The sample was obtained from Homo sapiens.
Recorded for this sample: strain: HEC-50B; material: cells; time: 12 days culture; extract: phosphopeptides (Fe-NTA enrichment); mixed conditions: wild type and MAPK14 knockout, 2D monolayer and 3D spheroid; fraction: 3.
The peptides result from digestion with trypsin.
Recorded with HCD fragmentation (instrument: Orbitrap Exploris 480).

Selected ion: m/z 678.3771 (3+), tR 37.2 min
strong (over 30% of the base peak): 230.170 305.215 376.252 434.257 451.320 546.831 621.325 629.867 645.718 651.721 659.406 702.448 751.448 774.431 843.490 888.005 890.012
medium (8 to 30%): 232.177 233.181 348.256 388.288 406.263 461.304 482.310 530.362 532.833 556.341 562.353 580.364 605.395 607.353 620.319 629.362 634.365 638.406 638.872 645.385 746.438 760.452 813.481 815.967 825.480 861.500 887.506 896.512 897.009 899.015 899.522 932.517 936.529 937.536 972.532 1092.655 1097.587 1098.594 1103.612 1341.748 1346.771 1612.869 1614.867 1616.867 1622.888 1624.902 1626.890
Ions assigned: y1 451.320, y2 580.364, b1 434.257, b3^2 482.310, b4 1092.655, b4^2 546.831, y2-H2O 562.353, y3-H2O 659.406, y4-H3PO4 746.438, y5-H3PO4 843.490, y6-H3PO4 972.532, y8-H3PO4^2 751.448, b6-H3PO4^2 629.867, a1 406.263, precursor-H3PO4^3 645.718, tag ion 305.215
Top hit: (+304.21)-EPK(+304.21)EPS(+79.97)PEK(+304.21) (secure, 99%)
Modifications: a TMTpro tag on the N-terminus, a TMTpro tag on K3, phosphorylation on S6 and a TMTpro tag on K9; Calculated mass: 2032.1064 Da; Error: +1.5 ppm; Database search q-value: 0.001; Source protein: Serine/arginine repetitive matrix protein 1 (SRRM1, Q8IYB3); Position in protein: 255-263; Cleavage: one end was not made by the enzyme; Order taken from the database: P2-K3, P5-P7